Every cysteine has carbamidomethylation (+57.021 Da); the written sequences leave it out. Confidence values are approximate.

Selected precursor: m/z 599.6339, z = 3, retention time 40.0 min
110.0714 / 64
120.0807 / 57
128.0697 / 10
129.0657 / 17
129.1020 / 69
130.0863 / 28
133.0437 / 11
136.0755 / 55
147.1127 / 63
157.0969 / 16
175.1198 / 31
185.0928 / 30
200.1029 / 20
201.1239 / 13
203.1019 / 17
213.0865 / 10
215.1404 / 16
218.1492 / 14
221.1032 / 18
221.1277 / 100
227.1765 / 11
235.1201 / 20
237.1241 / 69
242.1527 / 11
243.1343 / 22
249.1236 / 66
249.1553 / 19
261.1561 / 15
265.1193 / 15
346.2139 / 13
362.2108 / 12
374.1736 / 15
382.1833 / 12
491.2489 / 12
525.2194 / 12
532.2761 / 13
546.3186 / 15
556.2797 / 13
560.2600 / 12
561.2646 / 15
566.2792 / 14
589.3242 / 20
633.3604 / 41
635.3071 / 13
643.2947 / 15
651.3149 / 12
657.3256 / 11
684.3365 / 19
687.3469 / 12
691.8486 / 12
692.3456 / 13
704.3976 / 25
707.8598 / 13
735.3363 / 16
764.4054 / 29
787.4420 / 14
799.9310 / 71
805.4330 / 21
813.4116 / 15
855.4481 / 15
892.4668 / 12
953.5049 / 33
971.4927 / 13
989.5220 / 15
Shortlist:
  TFIETTDPSTASSLQAK: almost certain, 99%
Monoisotopic mass: 1795.8840 Da; Mass error: -2.3 ppm; Matched intensity: 39%; Bond coverage: 12 of 16; Source protein: Dystonin (Dst, Q91ZU6); Location: 4154-4170; Protein's organism: Mus musculus; Order taken from the database: T1-F2, T5-D7, S13-L14
Peaks accounted for: imm. F (120.0807); y1-H2O (129.1020); y1-NH3 (130.0863); y1 (147.1127); y2-NH3 (201.1239); y2 (218.1492); a2 (221.1277); b2 (249.1236); y3 (346.2139); b3 (362.2108); b4 (491.2489); y5 (546.3186); y6 (633.3604); y7 (704.3976); y8-H2O (787.4420); y8 (805.4330); y9 (892.4668); y10 (989.5220)

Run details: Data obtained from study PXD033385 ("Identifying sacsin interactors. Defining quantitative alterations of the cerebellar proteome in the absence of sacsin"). Species listed for the study: Homo sapiens and Mus musculus. Experimental condition: strain: C57BL/6; material: cerebellum; genotype: wild type; extract: whole tissue lysate (8 M urea); method: Orbitrap Exploris 480. Digested with trypsin. Fragmentation technique: HCD.